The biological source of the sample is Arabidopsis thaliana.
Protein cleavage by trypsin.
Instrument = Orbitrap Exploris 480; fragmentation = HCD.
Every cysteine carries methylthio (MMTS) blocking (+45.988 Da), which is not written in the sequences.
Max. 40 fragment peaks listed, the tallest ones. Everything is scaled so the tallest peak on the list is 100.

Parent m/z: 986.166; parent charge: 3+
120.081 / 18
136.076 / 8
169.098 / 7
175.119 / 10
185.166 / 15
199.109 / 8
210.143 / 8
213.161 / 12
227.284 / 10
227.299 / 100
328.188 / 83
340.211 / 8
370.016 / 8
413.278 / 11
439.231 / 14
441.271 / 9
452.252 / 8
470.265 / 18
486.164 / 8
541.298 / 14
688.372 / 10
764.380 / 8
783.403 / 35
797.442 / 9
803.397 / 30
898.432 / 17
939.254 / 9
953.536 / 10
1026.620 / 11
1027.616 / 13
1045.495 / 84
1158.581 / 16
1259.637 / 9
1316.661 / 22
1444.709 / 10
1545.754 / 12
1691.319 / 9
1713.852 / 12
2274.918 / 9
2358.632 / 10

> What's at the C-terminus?
Arginine (R).

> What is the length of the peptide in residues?
29 residues in total.

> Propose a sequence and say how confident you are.
IVDIPTSALAFDPATGAGTIFDSGTVYTR
How sure: 0.99

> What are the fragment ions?
1045.495 y9; 328.188 b3; 783.403 y7; 1316.661 y12; 470.265 int PTSAL; 120.081 immonium F; 898.432 y8; 1158.581 y10; 185.166 a2; 439.231 y3; 541.298 int PTSALA; 213.161 b2; 1713.852 y17; 1545.754 y15; 413.278 a4; 175.119 y1; 1444.709 y14; 441.271 b4; 797.442 b8; 1259.637 y11; 136.076 immonium Y; 764.380 y15-H2O++; 199.109 int PT; 169.098 int PA

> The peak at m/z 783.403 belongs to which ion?
The peak at m/z 783.403 comes from y7, that is, the last 7 residues (SGTVYTR), charge 1+.

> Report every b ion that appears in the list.
b2, b3, b4 and b8.